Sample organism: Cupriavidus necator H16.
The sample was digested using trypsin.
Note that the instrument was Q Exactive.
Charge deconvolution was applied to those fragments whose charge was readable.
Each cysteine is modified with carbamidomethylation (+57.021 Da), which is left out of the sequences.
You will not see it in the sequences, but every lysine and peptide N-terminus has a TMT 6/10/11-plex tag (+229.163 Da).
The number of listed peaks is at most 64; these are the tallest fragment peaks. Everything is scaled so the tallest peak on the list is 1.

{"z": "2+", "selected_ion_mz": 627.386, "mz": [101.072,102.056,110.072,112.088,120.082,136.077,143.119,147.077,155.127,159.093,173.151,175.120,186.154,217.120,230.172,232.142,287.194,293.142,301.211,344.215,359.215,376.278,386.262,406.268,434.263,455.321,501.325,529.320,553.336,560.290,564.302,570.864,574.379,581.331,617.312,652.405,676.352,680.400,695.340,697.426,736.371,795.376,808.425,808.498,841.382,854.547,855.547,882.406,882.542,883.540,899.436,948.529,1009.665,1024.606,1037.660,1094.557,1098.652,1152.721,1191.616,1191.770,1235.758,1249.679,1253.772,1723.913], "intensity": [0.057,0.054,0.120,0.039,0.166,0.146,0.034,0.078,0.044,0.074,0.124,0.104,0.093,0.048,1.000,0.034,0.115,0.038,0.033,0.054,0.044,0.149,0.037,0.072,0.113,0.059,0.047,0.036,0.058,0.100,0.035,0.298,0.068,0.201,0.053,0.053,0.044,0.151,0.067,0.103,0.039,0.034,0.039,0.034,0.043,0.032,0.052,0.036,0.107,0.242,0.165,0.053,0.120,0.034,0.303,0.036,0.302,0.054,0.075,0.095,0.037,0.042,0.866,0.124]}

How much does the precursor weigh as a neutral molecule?
Computed: 1252.757 Da. Method: (m/z − 1.00728) × 2.

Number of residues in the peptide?
7 residues.

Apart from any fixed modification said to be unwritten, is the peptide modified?
No.

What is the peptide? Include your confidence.
GFFVKPT (95%)

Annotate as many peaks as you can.
102.056	y(1)-H2O
120.082	imm. F
217.120	y(2)
230.172	cleaved tag
287.194	b(1)
406.268	a(2)
434.263	b(2)
553.336	a(3)
574.379	y(3)
581.331	b(3)
652.405	a(4)
680.400	b(4)
1009.665	a(5)
1037.660	b(5)
1253.772	precursor

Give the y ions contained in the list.
y2 and y3.

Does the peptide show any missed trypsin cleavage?
No.

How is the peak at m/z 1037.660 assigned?
The signal at m/z 1037.660 is annotated b(5): the first 5 residues (GFFVK), charge 1+.

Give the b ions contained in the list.
b1, b2, b3, b4 and b5.